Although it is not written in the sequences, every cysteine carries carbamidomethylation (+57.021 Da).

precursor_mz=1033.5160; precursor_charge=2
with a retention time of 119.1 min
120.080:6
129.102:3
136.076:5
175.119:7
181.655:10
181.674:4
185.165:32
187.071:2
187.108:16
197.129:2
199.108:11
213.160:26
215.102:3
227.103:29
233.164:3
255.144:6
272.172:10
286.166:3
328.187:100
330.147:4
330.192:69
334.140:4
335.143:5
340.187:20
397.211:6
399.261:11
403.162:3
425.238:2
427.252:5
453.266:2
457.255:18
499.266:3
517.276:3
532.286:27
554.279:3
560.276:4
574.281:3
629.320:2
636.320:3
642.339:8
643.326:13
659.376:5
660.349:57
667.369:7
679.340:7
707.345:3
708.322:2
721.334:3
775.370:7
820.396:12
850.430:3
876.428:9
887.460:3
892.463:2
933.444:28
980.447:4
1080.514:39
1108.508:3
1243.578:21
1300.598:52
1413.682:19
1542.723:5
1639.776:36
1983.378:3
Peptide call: LVDVPELGYFGTDQPYPR
P(correct): 0.99
Modified residues: none | Chemical formula: C96H140N22O29 | Precursor mass error: +0.9 ppm | Intensity explained: 76% | Bond coverage: 15 of 17 | Source protein: Carboxylic acid reductase (car, Q50631) | Location: 433-450 | Taxon: Mycobacterium tuberculosis | Precursor neutral mass: 2065.017 Da
Fragment assignments: 175.12 = y1; 272.17 = y2; 532.29 = y4; 660.35 = y5; 775.37 = y6; 876.43 = y7; 933.44 = y8; 1080.51 = y9; 1243.58 = y10; 1300.60 = y11; 1413.68 = y12; 707.35 = y12(2+); 1542.72 = y13; 1639.78 = y14; 820.40 = y14(2+); 213.16 = b2; 328.19 = b3; 427.25 = b4; 255.14 = y2-NH3; 643.33 = y5-NH3; 185.17 = a2; 399.26 = a4; 187.11 = internal VD-CO; 197.13 = internal VP; 199.11 = internal PE-CO; 215.10 = internal VD; 227.10 = internal PE; 340.19 = internal PEL; 397.21 = internal PELG; 560.28 = internal PELGY; 120.08 = imm(F); 136.08 = imm(Y)

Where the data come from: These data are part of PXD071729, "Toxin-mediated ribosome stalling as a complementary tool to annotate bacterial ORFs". organism=Mycobacterium tuberculosis H37Rv. Proteins were subjected to digestion with trypsin. Data acquired on Orbitrap Eclipse.